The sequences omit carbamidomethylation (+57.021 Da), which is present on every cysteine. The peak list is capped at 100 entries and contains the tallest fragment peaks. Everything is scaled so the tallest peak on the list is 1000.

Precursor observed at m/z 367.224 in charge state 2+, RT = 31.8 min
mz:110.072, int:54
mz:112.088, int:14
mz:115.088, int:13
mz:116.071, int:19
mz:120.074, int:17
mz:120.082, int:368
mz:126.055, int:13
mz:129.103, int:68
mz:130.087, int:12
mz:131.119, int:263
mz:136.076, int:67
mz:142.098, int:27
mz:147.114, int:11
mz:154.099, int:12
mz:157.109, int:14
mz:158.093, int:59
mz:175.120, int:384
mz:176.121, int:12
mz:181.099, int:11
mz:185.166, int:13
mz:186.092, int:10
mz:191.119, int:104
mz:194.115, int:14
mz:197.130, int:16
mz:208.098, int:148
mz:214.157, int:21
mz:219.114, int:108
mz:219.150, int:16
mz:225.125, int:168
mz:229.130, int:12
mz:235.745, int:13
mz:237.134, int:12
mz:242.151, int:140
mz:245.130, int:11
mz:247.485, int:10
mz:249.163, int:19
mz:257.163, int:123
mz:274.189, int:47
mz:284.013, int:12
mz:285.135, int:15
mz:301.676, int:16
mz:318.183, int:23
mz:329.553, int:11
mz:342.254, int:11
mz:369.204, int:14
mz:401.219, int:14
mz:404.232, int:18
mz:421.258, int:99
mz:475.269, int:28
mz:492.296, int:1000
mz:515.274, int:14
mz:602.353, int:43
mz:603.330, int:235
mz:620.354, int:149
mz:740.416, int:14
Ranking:
* LQAFVR: medium
* IQAFVR: very low
Mass alone cannot separate the I and L versions.
Measured neutral mass: 732.433 Da
Assignments (best match): 112.09 (imm R-NH3), 120.08 (imm F), 157.11 (y1-H2O), 158.09 (y1-NH3), 175.12 (y1), 191.12 (internal-AF-CO), 214.16 (a2), 219.11 (internal-AF), 225.13 (b2-NH3), 242.15 (b2), 257.16 (y2-NH3), 274.19 (y2), 318.18 (internal-AFV), 404.23 (y3-NH3), 421.26 (y3), 475.27 (y4-NH3), 492.30 (y4), 603.33 (y5-NH3), 620.35 (y5)

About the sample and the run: The specimen is from Homo sapiens. The proteins underwent trypsin digestion. Peptides were fragmented with HCD.